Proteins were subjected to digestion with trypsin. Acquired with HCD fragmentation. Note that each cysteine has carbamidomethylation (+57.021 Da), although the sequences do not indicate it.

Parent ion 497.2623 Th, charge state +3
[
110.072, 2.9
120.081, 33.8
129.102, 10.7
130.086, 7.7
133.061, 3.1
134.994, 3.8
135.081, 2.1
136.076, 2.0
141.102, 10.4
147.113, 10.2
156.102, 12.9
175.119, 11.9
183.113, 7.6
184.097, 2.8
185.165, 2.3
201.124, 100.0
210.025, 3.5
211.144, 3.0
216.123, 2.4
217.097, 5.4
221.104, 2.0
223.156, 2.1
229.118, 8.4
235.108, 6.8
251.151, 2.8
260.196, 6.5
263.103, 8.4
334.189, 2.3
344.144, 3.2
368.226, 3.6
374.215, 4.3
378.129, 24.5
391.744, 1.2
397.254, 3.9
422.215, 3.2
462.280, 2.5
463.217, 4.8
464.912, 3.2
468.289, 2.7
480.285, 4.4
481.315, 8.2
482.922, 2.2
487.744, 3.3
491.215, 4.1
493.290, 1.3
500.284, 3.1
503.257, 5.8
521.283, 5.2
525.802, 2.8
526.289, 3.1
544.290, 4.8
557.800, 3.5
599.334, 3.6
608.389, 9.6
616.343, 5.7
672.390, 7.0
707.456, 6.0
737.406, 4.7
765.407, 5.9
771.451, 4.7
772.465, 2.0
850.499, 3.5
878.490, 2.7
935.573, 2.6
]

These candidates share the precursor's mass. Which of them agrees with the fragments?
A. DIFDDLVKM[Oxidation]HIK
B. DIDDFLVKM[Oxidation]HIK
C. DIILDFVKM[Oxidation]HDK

Answer: A
How many b and y ions match? 10 for A, 8 for B and 2 for C.

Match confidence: 99%
Annotated peaks: 110.072 imm. H; 120.081 imm. F; 129.102 y1-H2O; 130.086 y1-NH3; 147.113 y1; 201.124 a2; 223.156 int(HI-CO); 229.118 b2; 235.108 int(FD-CO); 251.151 int(HI); 260.196 y2; 263.103 int(FD); 344.144 int(DDL); 378.129 int(FDD); 397.254 y3; 463.217 a4; 468.289 y8-CH4SO^2+; 491.215 b4; 500.284 y8^2+; 525.802 y9-CH4SO^2+; 544.290 y4; 557.800 y9^2+; 608.389 y5-CH4SO; 672.390 y5; 707.456 y6-CH4SO; 771.451 y6; 935.573 y8-CH4SO